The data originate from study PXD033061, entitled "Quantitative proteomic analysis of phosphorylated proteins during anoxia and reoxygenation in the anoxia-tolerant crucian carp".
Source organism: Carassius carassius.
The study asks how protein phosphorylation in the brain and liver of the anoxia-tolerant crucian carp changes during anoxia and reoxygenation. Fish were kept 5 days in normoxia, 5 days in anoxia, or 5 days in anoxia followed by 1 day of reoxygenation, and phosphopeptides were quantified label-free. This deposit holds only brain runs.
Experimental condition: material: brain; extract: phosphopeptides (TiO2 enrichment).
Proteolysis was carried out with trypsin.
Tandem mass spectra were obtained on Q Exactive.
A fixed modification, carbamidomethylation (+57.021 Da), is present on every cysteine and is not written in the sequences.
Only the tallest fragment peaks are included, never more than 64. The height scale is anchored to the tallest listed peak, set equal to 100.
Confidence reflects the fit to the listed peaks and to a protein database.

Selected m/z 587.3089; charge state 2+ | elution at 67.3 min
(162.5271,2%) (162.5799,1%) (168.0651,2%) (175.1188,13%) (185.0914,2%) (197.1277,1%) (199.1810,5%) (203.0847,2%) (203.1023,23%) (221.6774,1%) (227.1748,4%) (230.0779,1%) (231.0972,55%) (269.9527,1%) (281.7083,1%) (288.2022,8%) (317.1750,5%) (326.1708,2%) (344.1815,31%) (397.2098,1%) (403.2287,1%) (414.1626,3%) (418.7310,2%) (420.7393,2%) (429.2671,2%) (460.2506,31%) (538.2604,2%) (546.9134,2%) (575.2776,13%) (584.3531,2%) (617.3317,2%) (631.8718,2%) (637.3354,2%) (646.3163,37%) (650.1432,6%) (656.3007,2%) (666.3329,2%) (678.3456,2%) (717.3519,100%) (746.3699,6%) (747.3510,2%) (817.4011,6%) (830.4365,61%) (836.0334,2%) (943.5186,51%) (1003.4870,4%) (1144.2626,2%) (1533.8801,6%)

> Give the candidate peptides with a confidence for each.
{"TELLAADGLDR": "99%"}

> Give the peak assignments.
717.35 [y(7)] | 830.44 [y(8)] | 231.10 [b(2)] | 943.52 [y(9)] | 646.32 [y(6)] | 460.25 [y(4)] | 344.18 [b(3)] | 203.10 [a(2)] | 175.12 [y(1)] | 575.28 [y(5)] | 199.18 [internal-LL-CO] | 227.17 [internal-LL] | 326.17 [b(3)-H2O] | 403.23 [y(3)]

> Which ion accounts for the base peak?
Identity of m/z 717.3519: y(7) - the last 7 residues (AADGLDR), charge 1+.